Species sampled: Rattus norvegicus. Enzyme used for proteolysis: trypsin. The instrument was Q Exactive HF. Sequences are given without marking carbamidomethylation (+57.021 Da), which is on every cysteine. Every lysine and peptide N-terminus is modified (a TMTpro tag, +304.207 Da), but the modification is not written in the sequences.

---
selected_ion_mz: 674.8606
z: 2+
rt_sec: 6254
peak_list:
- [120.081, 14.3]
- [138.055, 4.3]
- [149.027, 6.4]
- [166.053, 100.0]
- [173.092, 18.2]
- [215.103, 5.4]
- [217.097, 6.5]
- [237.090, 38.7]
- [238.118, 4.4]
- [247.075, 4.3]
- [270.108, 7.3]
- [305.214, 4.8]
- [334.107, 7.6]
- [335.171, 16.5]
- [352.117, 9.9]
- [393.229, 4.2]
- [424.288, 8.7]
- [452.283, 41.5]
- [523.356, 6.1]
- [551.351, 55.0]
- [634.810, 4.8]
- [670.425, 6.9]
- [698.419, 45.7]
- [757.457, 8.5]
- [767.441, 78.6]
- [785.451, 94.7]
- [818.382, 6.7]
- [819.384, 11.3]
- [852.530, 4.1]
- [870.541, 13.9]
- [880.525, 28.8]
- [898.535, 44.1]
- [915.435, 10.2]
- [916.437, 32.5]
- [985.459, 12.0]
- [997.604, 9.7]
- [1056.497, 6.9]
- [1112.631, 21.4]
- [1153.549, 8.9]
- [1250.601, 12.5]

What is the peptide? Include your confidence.
  FVFSLVDAM(+15.99) | confident

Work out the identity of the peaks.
[(166.053, "y1"), (237.090, "y2"), (352.117, "y3"), (452.283, "b1"), (551.351, "b2"), (698.419, "b3"), (785.451, "b4"), (898.535, "b5"), (997.604, "b6"), (1112.631, "b7"), (173.092, "y2-CH4SO"), (334.107, "y3-H2O"), (767.441, "b4-H2O"), (880.525, "b5-H2O"), (424.288, "a1"), (523.356, "a2"), (670.425, "a3"), (757.457, "a4"), (870.541, "a5"), (215.103, "VD internal"), (120.081, "F immonium"), (305.214, "tag ion")]

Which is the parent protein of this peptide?
Malate dehydrogenase, mitochondrial (Mdh2, P04636), residues 258 to 266; number of other genes with the same peptide: 1.